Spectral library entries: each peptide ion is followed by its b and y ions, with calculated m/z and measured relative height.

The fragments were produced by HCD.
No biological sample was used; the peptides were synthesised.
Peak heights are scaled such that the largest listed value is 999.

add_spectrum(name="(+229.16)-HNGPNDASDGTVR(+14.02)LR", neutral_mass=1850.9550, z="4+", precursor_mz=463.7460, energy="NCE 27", ions={358.232: (999, "y6^2"), 459.262: (909, "y8^2"), 609.315: (879, "y11^2"), 494.780: (799, "y9^2"), 552.294: (729, "y10^2"), 269.650: (649, "b3^2"), 438.897: (549, "y12^3"), 367.229: (529, "b1"), 538.294: (519, "b3"), 432.712: (410, "b6^2"), 241.140: (390, "b2^2"), 657.842: (370, "y12^2"), 481.272: (230, "b2"), 375.198: (180, "b5^2"), 175.119: (160, "y1"), 686.352: (160, "y13^2"), 318.177: (130, "b4^2"), 415.746: (120, "y7^2"), 184.118: (110, "b1^2")})

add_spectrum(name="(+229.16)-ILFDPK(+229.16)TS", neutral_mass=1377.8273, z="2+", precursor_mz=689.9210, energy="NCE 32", ions={661.408: (999, "y4"), 718.434: (819, "b4"), 343.254: (220, "b1"), 456.338: (140, "b2"), 1036.588: (140, "y7"), 637.400: (110, "b7^2"), 586.876: (90, "b6^2"), 923.504: (80, "y6"), 603.407: (70, "b3"), 776.435: (60, "y5")})

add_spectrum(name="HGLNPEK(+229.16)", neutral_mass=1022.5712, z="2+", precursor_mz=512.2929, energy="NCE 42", ions={195.088: (999, "b2"), 602.371: (889, "y3"), 376.276: (500, "y1"), 422.215: (190, "b4"), 308.172: (180, "b3"), 716.414: (170, "y4"), 505.318: (130, "y2"), 886.520: (120, "y6"), 829.498: (70, "y5")})

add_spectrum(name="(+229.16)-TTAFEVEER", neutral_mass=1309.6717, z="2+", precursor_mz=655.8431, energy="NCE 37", ions={779.414: (999, "b5"), 304.162: (669, "y2"), 175.119: (549, "y1"), 650.371: (390, "b4"), 878.482: (330, "b6"), 1007.525: (320, "b7"), 503.303: (310, "b3"), 980.468: (270, "y8"), 532.273: (260, "y4"), 879.421: (170, "y7"), 1136.567: (160, "b8"), 331.218: (150, "b1"), 432.266: (150, "b2"), 808.384: (100, "y6"), 661.315: (70, "y5"), 433.204: (40, "y3")})

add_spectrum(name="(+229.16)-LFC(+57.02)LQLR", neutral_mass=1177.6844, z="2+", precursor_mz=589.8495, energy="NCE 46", ions={175.119: (999, "y1"), 650.353: (959, "b3"), 490.323: (809, "b2"), 343.254: (729, "b1"), 763.437: (190, "b4"), 836.445: (180, "y6"), 288.203: (150, "y2"), 529.346: (120, "y4"), 689.376: (110, "y5"), 891.496: (90, "b5"), 416.262: (80, "y3")})

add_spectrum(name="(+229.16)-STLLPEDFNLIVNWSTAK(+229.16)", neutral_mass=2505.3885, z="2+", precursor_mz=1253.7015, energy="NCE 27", ions={644.418: (999, "b4"), 531.334: (205, "b3"), 985.540: (205, "b7"), 935.515: (179, "y6"), 376.276: (154, "y1"), 635.393: (128, "y4"), 1034.583: (128, "y7"), 1862.985: (128, "y14"), 447.313: (77, "y2"), 548.361: (77, "y3"), 1359.736: (77, "b10"), 1521.863: (77, "y11"), 418.250: (51, "b2"), 821.472: (51, "y5"), 931.996: (51, "y14^2"), 1147.667: (51, "y8"), 1472.820: (51, "b11"), 870.513: (26, "b6")})

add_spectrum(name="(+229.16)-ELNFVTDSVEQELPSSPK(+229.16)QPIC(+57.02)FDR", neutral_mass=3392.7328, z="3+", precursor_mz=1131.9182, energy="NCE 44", ions={733.408: (999, "b4"), 586.340: (949, "b3"), 359.213: (589, "b1"), 832.477: (430, "b5"), 1048.551: (360, "b7"), 175.119: (330, "y1"), 472.297: (270, "b2"), 807.382: (220, "y6"), 1135.583: (190, "b8"), 1660.868: (100, "y12"), 933.524: (90, "b6"), 597.245: (70, "y4"), 1389.751: (70, "y9"), 1234.652: (60, "b9"), 695.379: (50, "y9^2"), 437.214: (40, "y3"), 1363.694: (40, "b10"), 290.146: (30, "y2"), 935.440: (30, "y7"), 710.329: (20, "y5")})

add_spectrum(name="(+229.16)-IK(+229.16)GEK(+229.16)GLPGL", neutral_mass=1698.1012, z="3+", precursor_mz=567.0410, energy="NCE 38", ions={286.176: (999, "y3"), 707.473: (328, "b7^2"), 650.931: (224, "b6^2"), 443.792: (134, "b4^2"), 678.934: (134, "y9^2"), 343.254: (119, "b1"), 350.760: (119, "b2^2"), 622.421: (60, "b5^2"), 189.123: (45, "y2"), 132.102: (30, "y1"), 379.270: (30, "b3^2"), 399.260: (30, "y4"), 813.540: (30, "y6"), 999.604: (30, "y8"), 700.512: (15, "b2"), 784.511: (15, "b9^2")})

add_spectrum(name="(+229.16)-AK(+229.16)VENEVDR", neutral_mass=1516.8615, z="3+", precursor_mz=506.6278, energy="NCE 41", ions={175.119: (999, "y1"), 565.335: (300, "b6^2"), 500.813: (250, "b5^2"), 672.382: (200, "b8^2"), 443.792: (170, "b4^2"), 389.214: (100, "y3"), 329.736: (90, "b2^2"), 632.300: (90, "y5"), 761.342: (70, "y6"), 301.207: (60, "b1"), 379.270: (60, "b3^2"), 518.257: (50, "y4"), 609.338: (50, "y8^2"), 614.869: (50, "b7^2"), 860.411: (50, "y7"), 290.146: (40, "y2")})

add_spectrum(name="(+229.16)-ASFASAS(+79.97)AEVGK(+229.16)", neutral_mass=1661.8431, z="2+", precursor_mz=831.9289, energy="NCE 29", ions={376.276: (999, "y1"), 433.297: (899, "y2"), 301.207: (719, "b1"), 606.345: (719, "b4"), 532.366: (669, "y3"), 388.239: (549, "b2"), 732.445: (519, "y5"), 535.308: (490, "b3"), 693.377: (450, "b5"), 764.414: (310, "b6"), 661.408: (270, "y4"), 899.444: (100, "y6")})